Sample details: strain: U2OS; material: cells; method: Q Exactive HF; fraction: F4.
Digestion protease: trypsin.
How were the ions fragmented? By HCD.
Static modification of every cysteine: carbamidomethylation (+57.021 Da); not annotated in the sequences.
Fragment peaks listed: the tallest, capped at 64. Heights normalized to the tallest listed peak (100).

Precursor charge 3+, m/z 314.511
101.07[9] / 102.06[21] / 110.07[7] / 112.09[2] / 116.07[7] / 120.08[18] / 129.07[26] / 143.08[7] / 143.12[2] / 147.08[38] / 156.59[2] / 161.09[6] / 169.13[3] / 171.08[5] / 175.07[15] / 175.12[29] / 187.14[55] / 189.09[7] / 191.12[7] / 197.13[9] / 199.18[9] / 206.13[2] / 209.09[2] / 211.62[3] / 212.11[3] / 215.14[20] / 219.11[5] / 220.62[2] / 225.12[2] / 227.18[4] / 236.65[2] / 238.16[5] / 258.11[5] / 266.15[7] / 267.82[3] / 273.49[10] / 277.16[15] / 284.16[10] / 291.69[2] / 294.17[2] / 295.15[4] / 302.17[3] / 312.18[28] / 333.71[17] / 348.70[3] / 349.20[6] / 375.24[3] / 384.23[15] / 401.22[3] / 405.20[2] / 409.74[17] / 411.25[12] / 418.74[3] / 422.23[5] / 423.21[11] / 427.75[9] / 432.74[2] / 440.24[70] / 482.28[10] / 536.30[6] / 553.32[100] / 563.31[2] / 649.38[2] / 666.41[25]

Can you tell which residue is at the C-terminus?
The residue is arginine (R).

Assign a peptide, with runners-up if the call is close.
SSTLIQHR
Probability correct: 0.99

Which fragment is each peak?
101.07 is imm. Q; 110.07 is imm. H; 112.09 is imm. R-NH3; 147.08 is a(2); 156.59 is y(2)²⁺; 161.09 is int(ST-CO); 171.08 is int(ST-H2O); 175.07 is b(2); 175.12 is y(1); 187.14 is int(TL-CO); 189.09 is int(ST); 197.13 is int(TL-H2O); 199.18 is int(LI-CO); 212.11 is y(3)-NH3²⁺; 215.14 is int(TL); 220.62 is y(3)²⁺; 227.18 is int(LI); 258.11 is b(3)-H2O; 277.16 is y(4)²⁺; 284.16 is int(STL-H2O); 294.17 is y(2)-H2O; 295.15 is y(2)-NH3; 302.17 is int(STL); 312.18 is y(2); 333.71 is y(5)²⁺; 384.23 is y(6)²⁺; 418.74 is y(7)-H2O²⁺; 422.23 is y(3)-H2O; 423.21 is y(3)-NH3; 427.75 is y(7)²⁺; 440.24 is y(3); 536.30 is y(4)-NH3; 553.32 is y(4); 649.38 is y(5)-NH3; 666.41 is y(5)

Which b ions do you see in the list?
b2.

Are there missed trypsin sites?
Missed sites: 0.

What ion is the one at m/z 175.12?
The ion at m/z 175.12 is y(1), corresponding to the last residue (R), charge 1+.

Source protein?
Zinc finger protein 251 (ZNF251, Q9BRH9), residues 305 to 312.